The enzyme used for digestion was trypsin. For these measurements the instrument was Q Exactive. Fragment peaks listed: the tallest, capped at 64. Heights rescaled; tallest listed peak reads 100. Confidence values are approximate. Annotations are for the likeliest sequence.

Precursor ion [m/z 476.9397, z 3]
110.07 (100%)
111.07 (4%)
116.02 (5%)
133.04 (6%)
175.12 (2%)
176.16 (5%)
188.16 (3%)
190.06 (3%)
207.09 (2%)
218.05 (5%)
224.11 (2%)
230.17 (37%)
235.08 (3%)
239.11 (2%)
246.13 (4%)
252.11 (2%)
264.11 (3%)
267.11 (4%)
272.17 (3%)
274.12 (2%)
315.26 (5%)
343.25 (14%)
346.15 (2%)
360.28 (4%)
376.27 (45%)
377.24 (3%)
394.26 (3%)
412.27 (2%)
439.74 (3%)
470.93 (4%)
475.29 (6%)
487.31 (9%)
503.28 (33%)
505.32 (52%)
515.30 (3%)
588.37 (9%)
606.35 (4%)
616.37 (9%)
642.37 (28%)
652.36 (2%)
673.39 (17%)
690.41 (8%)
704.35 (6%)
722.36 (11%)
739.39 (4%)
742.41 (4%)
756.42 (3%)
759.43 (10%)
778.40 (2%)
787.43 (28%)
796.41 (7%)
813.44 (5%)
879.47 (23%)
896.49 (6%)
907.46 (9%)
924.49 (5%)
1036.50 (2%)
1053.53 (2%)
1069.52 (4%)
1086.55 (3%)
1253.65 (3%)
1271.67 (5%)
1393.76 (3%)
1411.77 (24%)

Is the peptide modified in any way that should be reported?
Yes. Reportable: a TMT 6/10/11-plex tag on the N-terminus, carbamidomethylation on C2 and a TMT 6/10/11-plex tag on K8.

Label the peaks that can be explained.
y1 +K[TMT6plex] at 376.27; y2 +E at 505.32; y3 +H at 642.37; y4 +N at 756.42; y5 +G at 813.44; y7 +C[Carbamidomethyl]I at 1086.55; b1 +[TMT6plex]-L at 343.25; b2 +C[Carbamidomethyl] at 503.28; b3 +I at 616.37; b4 +G at 673.39; b5 +N at 787.43; b6 +H at 924.49; b7 +E at 1053.53; y2-H2O at 487.31; y4-NH3 at 739.39; y5-NH3 at 796.41; y7-NH3 at 1069.52; b6-NH3 at 907.46; b7-NH3 at 1036.50; a1 at 315.26; a2 at 475.29; a3 at 588.37; a5 at 759.43; a6 at 896.49; precursor-H2O+++ at 470.93; int NH-CO at 224.11; int HE-CO at 239.11; int C[Carbamidomethyl]I-CO at 246.13; int NH at 252.11; int HE at 267.11; int C[Carbamidomethyl]I at 274.12; imm H at 110.07; imm C(cam) at 133.04; whole tag at 230.17; imm H iso1 at 111.07

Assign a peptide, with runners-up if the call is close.
[TMT6plex]-LC[Carbamidomethyl]IGNHEK[TMT6plex]
ID confidence: 0.99

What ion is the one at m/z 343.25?
The peak at m/z 343.25 is assigned to b1, which represents the first residue (L), charge 1+.